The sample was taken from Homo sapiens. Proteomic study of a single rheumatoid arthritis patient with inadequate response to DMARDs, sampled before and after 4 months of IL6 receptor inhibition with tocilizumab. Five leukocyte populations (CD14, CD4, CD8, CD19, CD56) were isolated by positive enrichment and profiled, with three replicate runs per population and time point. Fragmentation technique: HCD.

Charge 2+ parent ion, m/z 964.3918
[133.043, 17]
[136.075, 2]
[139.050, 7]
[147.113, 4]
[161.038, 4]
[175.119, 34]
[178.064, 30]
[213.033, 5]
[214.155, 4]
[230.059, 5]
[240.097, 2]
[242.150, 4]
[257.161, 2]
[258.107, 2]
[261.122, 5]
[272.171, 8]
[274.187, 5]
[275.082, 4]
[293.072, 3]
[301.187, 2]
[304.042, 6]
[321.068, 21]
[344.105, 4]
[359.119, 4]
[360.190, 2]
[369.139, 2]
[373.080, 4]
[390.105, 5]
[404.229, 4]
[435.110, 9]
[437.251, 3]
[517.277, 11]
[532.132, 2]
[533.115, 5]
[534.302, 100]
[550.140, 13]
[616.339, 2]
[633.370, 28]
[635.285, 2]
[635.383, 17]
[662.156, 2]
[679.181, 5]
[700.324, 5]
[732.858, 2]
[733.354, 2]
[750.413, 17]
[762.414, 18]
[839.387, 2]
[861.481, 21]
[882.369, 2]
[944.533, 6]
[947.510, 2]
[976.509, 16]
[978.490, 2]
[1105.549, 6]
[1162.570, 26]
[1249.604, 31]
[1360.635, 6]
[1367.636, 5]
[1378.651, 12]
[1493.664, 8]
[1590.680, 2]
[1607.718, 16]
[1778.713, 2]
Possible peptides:
  C(cam)C(cam)NDESGEDVEVPYVR (confidence 99%)
Modified residues: carbamidomethylation on C1 and carbamidomethylation on C2; Mass error: -1.7 ppm; Matched intensity: 73%; Cleavages seen: 14 of 15; Taxon: Homo sapiens; Measured neutral mass: 1926.769 Da; Order taken from the database: none
Explained peaks: a1 at 133.043 | Imm-Y at 136.075 | y1 at 175.119 | y2-NH3 at 257.161 | PY internal at 261.122 | y2 at 274.187 | C(cam)N internal at 275.082 | a2 at 293.072 | b2 at 321.068 | NDE internal at 359.119 | VPY internal at 360.190 | C(cam)ND internal at 390.105 | b3 at 435.110 | y3 at 437.251 | y4-NH3 at 517.277 | b4-H2O at 532.132 | b4-NH3 at 533.115 | y4 at 534.302 | b4 at 550.140 | y5-NH3 at 616.339 | y5 at 633.370 | b5-NH3 at 662.156 | b5 at 679.181 | y6 at 762.414 | y7 at 861.481 | y8 at 976.509 | y9 at 1105.549 | y10 at 1162.570 | y11 at 1249.604 | y12-H2O at 1360.635 | y12 at 1378.651 | y13 at 1493.664 | y14-NH3 at 1590.680 | y14 at 1607.718